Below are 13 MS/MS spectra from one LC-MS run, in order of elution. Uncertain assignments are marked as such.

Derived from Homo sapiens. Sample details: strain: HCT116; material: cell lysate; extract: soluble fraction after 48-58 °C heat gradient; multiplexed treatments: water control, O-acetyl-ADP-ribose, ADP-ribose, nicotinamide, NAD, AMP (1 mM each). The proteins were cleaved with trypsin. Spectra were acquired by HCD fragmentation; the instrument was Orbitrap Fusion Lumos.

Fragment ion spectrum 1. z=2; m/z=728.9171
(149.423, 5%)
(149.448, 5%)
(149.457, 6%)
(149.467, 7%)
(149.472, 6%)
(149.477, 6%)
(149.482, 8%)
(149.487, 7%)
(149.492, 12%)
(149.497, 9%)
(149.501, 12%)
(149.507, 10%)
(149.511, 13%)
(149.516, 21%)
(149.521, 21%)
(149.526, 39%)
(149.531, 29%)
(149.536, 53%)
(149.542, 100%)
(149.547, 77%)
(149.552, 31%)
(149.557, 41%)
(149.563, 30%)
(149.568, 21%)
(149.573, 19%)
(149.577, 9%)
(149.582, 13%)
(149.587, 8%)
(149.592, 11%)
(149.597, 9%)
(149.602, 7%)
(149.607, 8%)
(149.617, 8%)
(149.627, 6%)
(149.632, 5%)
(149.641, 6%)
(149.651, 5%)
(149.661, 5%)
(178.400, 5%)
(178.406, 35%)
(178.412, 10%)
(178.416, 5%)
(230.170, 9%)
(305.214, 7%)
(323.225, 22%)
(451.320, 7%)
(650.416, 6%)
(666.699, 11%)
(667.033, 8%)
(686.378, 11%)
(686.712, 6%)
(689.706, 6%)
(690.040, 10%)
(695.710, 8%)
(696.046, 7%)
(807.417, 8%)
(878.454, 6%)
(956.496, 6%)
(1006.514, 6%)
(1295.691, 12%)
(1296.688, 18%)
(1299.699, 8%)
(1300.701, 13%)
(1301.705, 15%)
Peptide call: none found

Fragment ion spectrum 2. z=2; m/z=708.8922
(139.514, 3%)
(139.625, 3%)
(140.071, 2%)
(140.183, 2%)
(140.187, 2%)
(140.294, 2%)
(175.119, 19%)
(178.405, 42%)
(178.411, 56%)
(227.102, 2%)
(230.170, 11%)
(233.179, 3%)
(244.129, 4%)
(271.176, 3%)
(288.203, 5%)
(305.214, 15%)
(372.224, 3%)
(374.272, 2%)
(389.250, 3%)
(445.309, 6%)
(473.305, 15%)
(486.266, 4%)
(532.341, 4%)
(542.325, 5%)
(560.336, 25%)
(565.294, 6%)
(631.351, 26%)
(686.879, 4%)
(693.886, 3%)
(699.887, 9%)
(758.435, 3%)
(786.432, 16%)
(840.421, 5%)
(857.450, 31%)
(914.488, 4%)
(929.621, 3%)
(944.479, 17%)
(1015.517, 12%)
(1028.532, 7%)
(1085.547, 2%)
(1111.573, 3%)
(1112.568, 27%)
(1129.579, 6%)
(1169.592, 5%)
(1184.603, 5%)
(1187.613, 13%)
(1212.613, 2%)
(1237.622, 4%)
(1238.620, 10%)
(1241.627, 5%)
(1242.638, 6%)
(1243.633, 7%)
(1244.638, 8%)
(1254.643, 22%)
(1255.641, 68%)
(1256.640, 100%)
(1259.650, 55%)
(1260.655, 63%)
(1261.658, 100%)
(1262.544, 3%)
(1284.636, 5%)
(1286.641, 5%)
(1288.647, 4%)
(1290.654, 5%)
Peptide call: [TMTpro]-PASPEAGNTLR
How sure: 99%
PTMs: a TMTpro tag on the N-terminus; Chemical formula: C54[13C]7H102N16[15N]2O20; Cleavages seen: 8 of 10
Interpreted peaks:
  857.450 y(8)
  631.351 y(6)
  560.336 b(3)
  175.119 y(1)
  944.479 y(9)
  786.432 b(5)
  473.305 b(2)
  305.214 intact tag
  1015.517 y(10)
  699.887 precursor-H2O^2+
  1028.532 b(8)
  445.309 a(2)
  1129.579 b(9)
  288.203 y(2)
  840.421 y(8)-NH3
  542.325 b(3)-H2O
  914.488 b(7)
  532.341 a(3)
  486.266 y(4)-NH3
  271.176 y(2)-NH3
  758.435 a(5)
  389.250 y(3)
  1111.573 b(9)-H2O
  372.224 y(3)-NH3
  374.272 a(1)

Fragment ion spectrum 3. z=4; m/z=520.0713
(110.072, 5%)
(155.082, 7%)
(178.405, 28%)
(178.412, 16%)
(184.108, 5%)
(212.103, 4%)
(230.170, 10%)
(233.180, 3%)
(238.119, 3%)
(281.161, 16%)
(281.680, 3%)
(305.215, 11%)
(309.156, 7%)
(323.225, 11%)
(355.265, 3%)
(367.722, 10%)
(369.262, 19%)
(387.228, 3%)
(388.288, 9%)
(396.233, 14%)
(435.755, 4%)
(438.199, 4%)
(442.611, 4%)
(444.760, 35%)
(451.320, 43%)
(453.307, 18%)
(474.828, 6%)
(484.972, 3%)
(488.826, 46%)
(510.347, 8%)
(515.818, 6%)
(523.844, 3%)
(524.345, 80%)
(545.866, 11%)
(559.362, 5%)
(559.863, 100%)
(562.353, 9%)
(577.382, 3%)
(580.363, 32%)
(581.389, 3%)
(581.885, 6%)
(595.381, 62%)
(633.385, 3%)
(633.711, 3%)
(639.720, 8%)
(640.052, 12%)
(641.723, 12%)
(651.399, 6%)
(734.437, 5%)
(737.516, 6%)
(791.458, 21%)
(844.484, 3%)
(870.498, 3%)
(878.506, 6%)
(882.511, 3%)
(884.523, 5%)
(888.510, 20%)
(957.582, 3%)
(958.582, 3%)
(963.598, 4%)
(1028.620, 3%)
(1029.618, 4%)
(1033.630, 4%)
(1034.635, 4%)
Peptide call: [TMTpro]-K[TMTpro]PAAAAAPGT[Dehydrated]AEK[TMTpro]
How sure: 90%
PTMs: a TMTpro tag on the N-terminus, a TMTpro tag on K1, dehydration on T10 and a TMTpro tag on K13; Chemical formula: C75[13C]21H160N18[15N]6O25; Cleavages seen: 11 of 12
Interpreted peaks:
  559.863 b(6)^2+
  524.345 b(5)^2+
  595.381 b(7)^2+
  488.826 b(4)^2+
  451.320 y(1)
  444.760 y(6)^2+
  580.363 y(2)
  791.458 y(5)
  888.510 y(6)
  369.262 b(1)^2+
  453.307 b(3)^2+
  396.233 y(5)^2+
  305.215 intact tag
  367.722 y(4)^2+
  562.353 y(2)-H2O
  309.156 APGT[Dehydrated] internal
  155.082 PG internal
  515.818 precursor-NH3^4+
  737.516 b(1)
  651.399 y(3)
  734.437 y(4)
  435.755 y(6)-H2O^2+
  438.199 PGT[Dehydrated]AE internal
  212.103 GT[Dehydrated]A internal
  870.498 y(6)-H2O
  238.119 PGT[Dehydrated] internal
  633.385 y(3)-H2O
  281.680 y(2)-H2O^2+
  387.228 y(5)-H2O^2+

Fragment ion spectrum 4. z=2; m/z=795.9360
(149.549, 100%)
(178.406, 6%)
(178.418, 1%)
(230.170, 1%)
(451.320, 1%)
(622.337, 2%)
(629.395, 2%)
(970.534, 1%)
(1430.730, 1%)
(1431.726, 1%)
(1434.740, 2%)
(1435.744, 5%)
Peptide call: [TMTpro]-TTDFGNAEK[TMTpro]
How sure: 65%
Interpreted peaks:
  622.337 b(3)
  451.320 y(1)

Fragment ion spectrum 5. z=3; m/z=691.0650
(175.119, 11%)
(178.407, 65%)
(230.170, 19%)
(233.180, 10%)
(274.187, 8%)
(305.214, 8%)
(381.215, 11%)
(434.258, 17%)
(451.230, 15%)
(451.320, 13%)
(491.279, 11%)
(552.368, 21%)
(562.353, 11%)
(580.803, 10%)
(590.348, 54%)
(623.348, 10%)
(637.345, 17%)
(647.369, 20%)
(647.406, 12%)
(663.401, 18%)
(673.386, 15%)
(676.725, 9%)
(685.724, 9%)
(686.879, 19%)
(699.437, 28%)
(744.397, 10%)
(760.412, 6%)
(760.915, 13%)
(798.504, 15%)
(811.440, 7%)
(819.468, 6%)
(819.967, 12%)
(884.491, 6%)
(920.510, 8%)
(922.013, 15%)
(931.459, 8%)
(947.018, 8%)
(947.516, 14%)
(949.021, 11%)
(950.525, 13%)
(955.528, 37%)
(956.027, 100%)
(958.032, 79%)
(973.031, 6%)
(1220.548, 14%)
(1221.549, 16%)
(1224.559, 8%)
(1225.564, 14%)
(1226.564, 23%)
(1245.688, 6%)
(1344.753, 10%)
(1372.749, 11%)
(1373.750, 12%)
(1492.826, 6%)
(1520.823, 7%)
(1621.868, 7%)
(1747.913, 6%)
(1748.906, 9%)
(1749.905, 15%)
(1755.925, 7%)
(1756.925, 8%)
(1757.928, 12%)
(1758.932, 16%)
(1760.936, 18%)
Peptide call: [TMTpro]-EGNRPTNSIVFTK[TMTpro]
How sure: 99%
PTMs: a TMTpro tag on the N-terminus and a TMTpro tag on K13; Chemical formula: C79[13C]14H153N21[15N]4O27; Cleavages seen: 8 of 12
Interpreted peaks:
  699.437 y(3)
  552.368 y(2)
  647.369 y(9)-NH3^2+
  686.879 b(10)^2+
  434.258 b(1)
  637.345 b(9)^2+
  798.504 y(4)
  451.320 y(1)
  1373.750 b(10) isotope
  1372.749 b(10)
  491.279 b(2)
  381.215 b(4)^2+
  744.397 b(4)-NH3
  580.803 b(8)^2+
  1344.753 a(10)
  305.214 intact tag
  819.468 y(12)^2+
  760.412 b(11)^2+

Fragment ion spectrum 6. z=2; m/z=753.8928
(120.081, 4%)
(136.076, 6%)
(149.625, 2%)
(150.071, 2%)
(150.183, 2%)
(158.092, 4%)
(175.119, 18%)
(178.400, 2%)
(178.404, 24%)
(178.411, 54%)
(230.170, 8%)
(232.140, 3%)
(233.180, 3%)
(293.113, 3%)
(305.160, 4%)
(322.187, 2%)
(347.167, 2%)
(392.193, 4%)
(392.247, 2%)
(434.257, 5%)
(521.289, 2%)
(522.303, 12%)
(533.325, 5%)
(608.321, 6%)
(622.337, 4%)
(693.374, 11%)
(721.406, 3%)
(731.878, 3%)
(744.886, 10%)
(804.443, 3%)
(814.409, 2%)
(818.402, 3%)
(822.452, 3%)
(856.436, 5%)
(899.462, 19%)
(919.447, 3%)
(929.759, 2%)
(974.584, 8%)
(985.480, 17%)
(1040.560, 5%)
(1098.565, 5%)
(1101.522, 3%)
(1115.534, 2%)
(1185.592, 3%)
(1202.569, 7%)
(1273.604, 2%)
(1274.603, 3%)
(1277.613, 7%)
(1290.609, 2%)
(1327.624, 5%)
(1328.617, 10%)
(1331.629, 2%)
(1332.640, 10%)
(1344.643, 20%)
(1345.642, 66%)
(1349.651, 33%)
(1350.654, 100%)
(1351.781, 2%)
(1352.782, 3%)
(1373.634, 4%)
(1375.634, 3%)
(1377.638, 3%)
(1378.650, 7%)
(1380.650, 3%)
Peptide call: [TMTpro]-TSDLTFAYER
How sure: 85%
PTMs: a TMTpro tag on the N-terminus; Chemical formula: C61[13C]7H104N14[15N]2O22; Cleavages seen: 6 of 9
Interpreted peaks:
  899.462 y(7)
  175.119 y(1)
  744.886 precursor-H2O^2+
  136.076 Y immonium
  608.321 b(3)
  1040.560 b(7)
  120.081 F immonium
  158.092 y(1)-NH3
  822.452 b(5)
  1101.522 y(9)
  804.443 b(5)-H2O
  721.406 b(4)

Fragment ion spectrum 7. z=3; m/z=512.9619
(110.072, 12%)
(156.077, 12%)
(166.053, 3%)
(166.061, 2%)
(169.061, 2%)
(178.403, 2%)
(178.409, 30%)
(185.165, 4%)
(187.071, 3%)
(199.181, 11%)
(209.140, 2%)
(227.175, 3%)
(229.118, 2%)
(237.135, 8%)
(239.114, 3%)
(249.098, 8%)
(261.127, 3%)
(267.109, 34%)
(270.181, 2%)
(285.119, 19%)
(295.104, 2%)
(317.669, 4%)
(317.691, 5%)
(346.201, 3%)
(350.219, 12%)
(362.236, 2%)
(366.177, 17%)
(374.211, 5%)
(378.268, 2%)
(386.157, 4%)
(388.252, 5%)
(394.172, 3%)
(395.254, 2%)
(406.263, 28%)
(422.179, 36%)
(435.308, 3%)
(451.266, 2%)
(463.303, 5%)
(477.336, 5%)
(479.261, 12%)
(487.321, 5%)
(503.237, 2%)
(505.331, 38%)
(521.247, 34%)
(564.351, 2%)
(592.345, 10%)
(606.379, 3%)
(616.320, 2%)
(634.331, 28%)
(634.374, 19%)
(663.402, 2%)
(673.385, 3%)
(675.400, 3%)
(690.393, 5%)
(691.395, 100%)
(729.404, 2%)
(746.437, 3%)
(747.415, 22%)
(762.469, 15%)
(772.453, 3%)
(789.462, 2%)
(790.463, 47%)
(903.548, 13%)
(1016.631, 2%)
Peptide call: [TMTpro]-TVEGVLIVHEH
How sure: 99%
PTMs: a TMTpro tag on the N-terminus; Chemical formula: C63[13C]7H114N16[15N]2O20; Cleavages seen: 10 of 10
Interpreted peaks:
  691.395 b(4)
  790.463 b(5)
  505.331 b(2)
  422.179 y(3)
  521.247 y(4)
  267.109 y(2)-H2O
  406.263 b(1)
  634.331 y(5)
  747.415 y(6)
  634.374 b(3)
  285.119 y(2)
  366.177 VHE internal
  762.469 a(5)
  903.548 b(6)
  479.261 IVHE internal
  350.219 IVH internal
  110.072 H immonium
  156.077 y(1)
  199.181 LI-CO internal
  237.135 VH internal
  374.211 y(6)^2+
  463.303 LIVH internal
  477.336 a(2)
  487.321 b(2)-H2O
  317.669 y(5)^2+
  227.175 LI internal
  673.385 b(4)-H2O
  261.127 y(4)^2+
  772.453 b(5)-H2O
  187.071 EG internal
  606.379 a(3)
  503.237 y(4)-H2O
  270.181 GVL internal
  378.268 a(1)
  169.061 EG-H2O internal
  729.404 y(6)-H2O
  616.320 y(5)-H2O
  209.140 VH-CO internal
  1016.631 b(7)
  663.402 a(4)
  229.118 VE internal

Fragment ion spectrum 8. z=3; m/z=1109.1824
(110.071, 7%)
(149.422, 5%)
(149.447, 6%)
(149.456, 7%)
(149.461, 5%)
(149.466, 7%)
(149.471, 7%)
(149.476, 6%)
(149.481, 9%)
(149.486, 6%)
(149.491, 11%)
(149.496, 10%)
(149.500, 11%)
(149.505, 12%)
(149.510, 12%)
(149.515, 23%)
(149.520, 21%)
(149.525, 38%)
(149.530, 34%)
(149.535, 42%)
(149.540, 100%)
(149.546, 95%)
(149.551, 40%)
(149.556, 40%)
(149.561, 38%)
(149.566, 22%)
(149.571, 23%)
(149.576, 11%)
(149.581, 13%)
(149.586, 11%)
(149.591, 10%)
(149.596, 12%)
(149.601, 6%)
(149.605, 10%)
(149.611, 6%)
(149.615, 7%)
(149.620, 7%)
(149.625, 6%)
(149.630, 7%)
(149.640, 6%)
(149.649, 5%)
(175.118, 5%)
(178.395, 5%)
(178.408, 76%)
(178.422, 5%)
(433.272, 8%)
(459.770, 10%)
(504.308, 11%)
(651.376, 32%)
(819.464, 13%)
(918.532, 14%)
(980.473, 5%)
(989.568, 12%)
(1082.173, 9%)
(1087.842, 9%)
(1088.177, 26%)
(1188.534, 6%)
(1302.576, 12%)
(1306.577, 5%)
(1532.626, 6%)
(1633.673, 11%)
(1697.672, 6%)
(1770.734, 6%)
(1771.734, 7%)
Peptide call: [TMTpro]-QAFPAVAQC[Carbamidomethyl]TLHTDDNATM[Oxidation]QNGGEC[Carbamidomethyl]LR
How sure: 90%
PTMs: a TMTpro tag on the N-terminus, carbamidomethylation on C9, oxidation on M19 and carbamidomethylation on C25; Chemical formula: C130[13C]7H218N40[15N]2O48S3; Cleavages seen: 9 of 26
Interpreted peaks:
  651.376 b(3)
  1088.177 precursor-CH4SO^3+ isotope
  918.532 b(6)
  819.464 b(5)
  1302.576 y(12)-CH4SO
  989.568 b(7)
  1633.673 y(15)-CH4SO
  504.308 b(2)
  1087.842 precursor-CH4SO^3+
  433.272 b(1)
  110.071 H immonium
  1771.734 y(16)-CH4SO isotope
  1697.672 y(15)
  1532.626 y(14)-CH4SO
  1188.534 b(19)-NH3^2+
  1770.734 y(16)-CH4SO
  175.118 y(1)
  980.473 b(15)^2+

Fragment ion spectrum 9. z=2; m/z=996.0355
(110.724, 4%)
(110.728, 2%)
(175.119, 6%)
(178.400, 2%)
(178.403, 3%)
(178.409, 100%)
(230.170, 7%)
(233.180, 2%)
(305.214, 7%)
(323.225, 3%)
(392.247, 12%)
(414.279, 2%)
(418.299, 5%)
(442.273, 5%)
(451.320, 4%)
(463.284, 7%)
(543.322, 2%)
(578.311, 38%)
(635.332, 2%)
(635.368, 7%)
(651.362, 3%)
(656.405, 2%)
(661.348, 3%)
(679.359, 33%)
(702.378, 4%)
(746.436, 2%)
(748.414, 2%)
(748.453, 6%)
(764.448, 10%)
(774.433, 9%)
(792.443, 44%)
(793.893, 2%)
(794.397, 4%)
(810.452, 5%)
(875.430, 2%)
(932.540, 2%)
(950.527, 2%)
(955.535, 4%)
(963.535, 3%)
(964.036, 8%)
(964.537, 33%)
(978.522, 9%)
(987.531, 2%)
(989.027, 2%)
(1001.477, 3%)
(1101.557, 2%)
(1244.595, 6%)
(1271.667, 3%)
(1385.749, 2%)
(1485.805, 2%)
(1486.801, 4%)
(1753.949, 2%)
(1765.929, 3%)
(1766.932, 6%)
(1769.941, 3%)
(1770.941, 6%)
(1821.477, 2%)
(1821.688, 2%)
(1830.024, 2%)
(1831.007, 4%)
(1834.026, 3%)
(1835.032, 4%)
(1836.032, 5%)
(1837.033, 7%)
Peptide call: [TMTpro]-HTLGLVTM[Oxidation]DVELADR via the M+1 peak
How sure: 40%
Interpreted peaks:
  964.036 precursor-CH4SO^2+ isotope
  305.214 intact tag
  175.119 y(1)
  442.273 b(1)
  702.378 y(6)
  963.535 precursor-CH4SO^2+
  543.322 b(2)
  414.279 a(1)
  656.405 b(3)

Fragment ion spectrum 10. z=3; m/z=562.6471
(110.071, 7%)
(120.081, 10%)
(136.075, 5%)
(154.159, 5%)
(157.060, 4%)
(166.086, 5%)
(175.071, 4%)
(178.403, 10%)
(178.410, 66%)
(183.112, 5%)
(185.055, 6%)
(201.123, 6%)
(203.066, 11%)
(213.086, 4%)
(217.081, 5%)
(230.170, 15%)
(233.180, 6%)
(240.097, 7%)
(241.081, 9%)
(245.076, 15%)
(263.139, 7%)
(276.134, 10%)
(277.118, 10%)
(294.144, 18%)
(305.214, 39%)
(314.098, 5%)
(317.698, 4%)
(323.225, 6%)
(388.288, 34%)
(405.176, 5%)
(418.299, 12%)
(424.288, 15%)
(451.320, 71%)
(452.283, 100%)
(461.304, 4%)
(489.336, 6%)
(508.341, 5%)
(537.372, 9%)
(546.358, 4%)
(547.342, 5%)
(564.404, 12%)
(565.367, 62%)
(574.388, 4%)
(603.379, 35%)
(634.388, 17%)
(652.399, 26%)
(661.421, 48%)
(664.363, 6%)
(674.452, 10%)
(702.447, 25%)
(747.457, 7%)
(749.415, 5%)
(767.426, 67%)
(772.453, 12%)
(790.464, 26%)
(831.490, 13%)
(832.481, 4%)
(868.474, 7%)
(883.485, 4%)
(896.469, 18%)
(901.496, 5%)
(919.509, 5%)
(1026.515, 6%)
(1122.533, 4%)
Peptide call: [TMTpro]-FLSDEEN[Ammonia-loss]LK[TMTpro]
How sure: 75%
Interpreted peaks:
  452.283 b(1)
  451.320 y(1)
  767.426 b(4)
  565.367 b(2)
  661.421 y(3)
  305.214 intact tag
  652.399 b(3)
  790.464 y(4)
  896.469 b(5)
  634.388 b(3)-H2O
  245.076 DE internal
  424.288 a(1)
  564.404 y(2)
  772.453 y(4)-H2O
  203.066 SD internal
  120.081 F immonium
  537.372 a(2)
  868.474 a(5)
  185.055 SD-H2O internal
  201.123 LS internal
  919.509 y(5)
  749.415 b(4)-H2O
  217.081 DE-CO internal
  901.496 y(5)-H2O
  183.112 LS-H2O internal
  1122.533 b(7)
  175.071 SD-CO internal

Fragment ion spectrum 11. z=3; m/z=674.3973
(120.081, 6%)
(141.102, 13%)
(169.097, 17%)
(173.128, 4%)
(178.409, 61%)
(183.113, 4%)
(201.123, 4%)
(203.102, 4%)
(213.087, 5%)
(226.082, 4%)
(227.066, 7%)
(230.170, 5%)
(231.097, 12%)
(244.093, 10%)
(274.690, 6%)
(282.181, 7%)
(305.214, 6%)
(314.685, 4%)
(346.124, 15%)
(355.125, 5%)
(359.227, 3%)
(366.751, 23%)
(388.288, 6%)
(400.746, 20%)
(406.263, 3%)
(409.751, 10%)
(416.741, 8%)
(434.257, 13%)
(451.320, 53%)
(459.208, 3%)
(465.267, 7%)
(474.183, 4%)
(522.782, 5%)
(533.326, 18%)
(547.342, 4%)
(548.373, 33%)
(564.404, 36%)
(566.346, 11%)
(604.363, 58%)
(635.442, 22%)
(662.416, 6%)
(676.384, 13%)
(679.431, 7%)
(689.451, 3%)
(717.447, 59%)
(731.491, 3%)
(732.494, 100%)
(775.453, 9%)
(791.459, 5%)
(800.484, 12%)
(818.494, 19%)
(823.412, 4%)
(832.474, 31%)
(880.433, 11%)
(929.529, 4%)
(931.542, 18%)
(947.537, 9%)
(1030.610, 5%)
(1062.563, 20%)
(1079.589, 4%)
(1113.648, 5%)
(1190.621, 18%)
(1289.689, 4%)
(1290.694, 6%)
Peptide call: [TMTpro]-EVALTEDQVPALK[TMTpro]
How sure: 99%
PTMs: a TMTpro tag on the N-terminus and a TMTpro tag on K13; Chemical formula: C78[13C]14H155N17[15N]4O28; Cleavages seen: 12 of 12
Interpreted peaks:
  732.494 y(4)
  717.447 b(4)
  604.363 b(3)
  451.320 y(1)
  564.404 y(2)
  366.751 y(4)^2+
  635.442 y(3)
  1062.563 b(7)
  818.494 b(5)
  533.326 b(2)
  1190.621 b(8)
  169.097 PA internal
  346.124 TED internal
  434.257 b(1)
  141.102 PA-CO internal
  231.097 TE internal
  800.484 b(5)-H2O
  244.093 DQ internal
  947.537 b(6)
  282.181 PAL internal
  305.214 intact tag
  1290.694 b(9) isotope
  213.087 TE-H2O internal
  203.102 TE-CO internal
  474.183 TEDQ internal
  1289.689 b(9)
  929.529 b(6)-H2O
  689.451 a(4)
  459.208 LTED internal
  406.263 a(1)

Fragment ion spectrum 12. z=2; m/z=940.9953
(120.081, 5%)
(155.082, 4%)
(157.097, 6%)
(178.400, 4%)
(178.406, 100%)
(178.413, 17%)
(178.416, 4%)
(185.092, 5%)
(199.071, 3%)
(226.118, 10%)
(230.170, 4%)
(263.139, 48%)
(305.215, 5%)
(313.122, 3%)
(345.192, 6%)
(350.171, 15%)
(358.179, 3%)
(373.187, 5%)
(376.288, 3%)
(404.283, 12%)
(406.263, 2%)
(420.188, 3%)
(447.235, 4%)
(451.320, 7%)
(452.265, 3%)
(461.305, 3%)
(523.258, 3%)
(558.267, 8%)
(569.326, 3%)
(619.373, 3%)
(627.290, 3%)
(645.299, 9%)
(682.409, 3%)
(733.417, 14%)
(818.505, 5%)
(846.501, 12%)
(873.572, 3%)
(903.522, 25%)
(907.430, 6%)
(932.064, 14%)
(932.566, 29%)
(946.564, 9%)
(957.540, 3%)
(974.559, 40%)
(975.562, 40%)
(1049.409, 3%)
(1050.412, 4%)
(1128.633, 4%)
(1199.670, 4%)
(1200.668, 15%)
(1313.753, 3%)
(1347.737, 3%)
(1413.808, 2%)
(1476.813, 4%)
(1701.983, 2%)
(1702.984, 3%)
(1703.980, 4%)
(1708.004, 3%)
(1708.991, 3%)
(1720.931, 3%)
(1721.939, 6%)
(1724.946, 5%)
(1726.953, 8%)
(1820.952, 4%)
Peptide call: [TMTpro]-VGGTNLGAPGAFGQSPF
How sure: 99%
PTMs: a TMTpro tag on the N-terminus; Chemical formula: C79[13C]7H130N20[15N]2O25; Cleavages seen: 11 of 16
Interpreted peaks:
  263.139 y(2)
  975.562 b(8) isotope
  974.559 b(8)
  903.522 b(7)
  350.171 y(3)
  733.417 b(5)
  404.283 b(1)
  846.501 b(6)
  226.118 GAP internal
  946.564 a(8)
  558.267 PGAFGQ internal
  907.430 y(9)
  120.081 F immonium
  305.215 intact tag
  373.187 PGAF internal
  818.505 a(6)
  1199.670 b(11)
  1128.633 b(10)
  376.288 a(1)
  420.188 FGQS internal
  619.373 b(4)
  957.540 b(8)-NH3
  461.305 b(2)

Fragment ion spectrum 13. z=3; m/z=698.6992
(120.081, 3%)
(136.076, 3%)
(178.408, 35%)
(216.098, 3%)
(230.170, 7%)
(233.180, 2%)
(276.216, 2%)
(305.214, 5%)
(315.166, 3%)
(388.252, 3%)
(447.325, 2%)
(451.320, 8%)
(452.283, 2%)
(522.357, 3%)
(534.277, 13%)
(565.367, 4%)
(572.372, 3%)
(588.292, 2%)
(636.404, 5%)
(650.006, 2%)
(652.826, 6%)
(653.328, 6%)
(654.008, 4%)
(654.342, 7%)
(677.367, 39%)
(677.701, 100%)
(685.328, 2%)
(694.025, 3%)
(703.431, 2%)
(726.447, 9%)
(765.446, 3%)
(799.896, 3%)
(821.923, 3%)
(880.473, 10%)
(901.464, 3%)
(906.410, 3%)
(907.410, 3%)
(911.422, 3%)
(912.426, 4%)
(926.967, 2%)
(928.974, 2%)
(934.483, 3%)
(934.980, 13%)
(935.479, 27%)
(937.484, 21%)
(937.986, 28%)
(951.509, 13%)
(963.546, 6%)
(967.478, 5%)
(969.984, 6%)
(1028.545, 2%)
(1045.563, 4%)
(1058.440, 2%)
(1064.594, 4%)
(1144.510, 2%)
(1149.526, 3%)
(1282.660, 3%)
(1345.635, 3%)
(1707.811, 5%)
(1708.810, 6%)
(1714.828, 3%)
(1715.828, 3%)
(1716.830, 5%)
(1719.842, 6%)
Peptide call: [TMTpro]-M[Oxidation]LAIYDGFDGFAK[TMTpro] with a sodium ion in place of a proton (+21.982 Da) (unlocalised)
How sure: 40%
Interpreted peaks:
  677.367 precursor-CH4SO^3+
  534.277 y(7)^2+
  726.447 y(4)
  451.320 y(1)
  963.546 b(6)-CH4SO
  305.214 intact tag
  572.372 b(3)-CH4SO
  120.081 F immonium
  136.076 Y immonium
  1345.635 y(9)
  821.923 y(12)^2+
  522.357 y(2)